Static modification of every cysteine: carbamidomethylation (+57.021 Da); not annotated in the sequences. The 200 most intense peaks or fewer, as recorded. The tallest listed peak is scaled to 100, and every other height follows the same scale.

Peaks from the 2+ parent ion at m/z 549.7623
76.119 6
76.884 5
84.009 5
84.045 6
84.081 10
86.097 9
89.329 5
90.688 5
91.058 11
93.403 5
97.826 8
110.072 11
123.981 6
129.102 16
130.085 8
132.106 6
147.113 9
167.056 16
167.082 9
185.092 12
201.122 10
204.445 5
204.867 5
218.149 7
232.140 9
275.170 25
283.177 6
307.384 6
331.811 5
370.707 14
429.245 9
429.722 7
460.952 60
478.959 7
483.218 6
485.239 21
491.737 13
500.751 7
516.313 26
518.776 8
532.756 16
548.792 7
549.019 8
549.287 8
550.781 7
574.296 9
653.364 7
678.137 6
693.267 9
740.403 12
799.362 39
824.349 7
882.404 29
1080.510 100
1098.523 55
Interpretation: EGGDSHGAIGAK (99%)
PTMs: none; Elemental formula: C44H71N15O18; Theoretical neutral mass: 1097.5102 Da; Error: -0.1 ppm; Explained intensity: 28%; Bonds covered: 7 of 11; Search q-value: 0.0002; Protein's organism: Pseudomonas aeruginosa; Precursor neutral mass: 1097.510 Da; Order not fixed by the main ion series: G2-D4, G7-I9
Assignments: 147.113 [y1] | 218.149 [y2] | 275.170 [y3] | 516.313 [y6] | 653.364 [y7] | 740.403 [y8] | 370.707 [y8 2+] | 485.239 [y11 2+] | 824.349 [b9] | 129.102 [y1-H2O] | 130.085 [y1-NH3] | 201.122 [y2-NH3] | 693.267 [b8-H2O] | 84.045 [imm E-H2O] | 84.081 [imm K-NH3] | 86.097 [imm L/I] | 110.072 [imm H]

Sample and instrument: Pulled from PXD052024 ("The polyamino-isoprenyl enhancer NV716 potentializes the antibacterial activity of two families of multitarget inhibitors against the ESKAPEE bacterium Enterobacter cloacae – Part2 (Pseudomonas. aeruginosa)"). Sample species: Pseudomonas aeruginosa BWHPSA046. Recorded for this sample: strain: PAO1; material: total cell lysate; extract: streptavidin enrichment of desthiobiotin-clicked proteins. enzyme=trypsin. Instrument for these spectra: Q Exactive Plus. Fragments with a clear isotope pattern were recalculated as singly charged ions.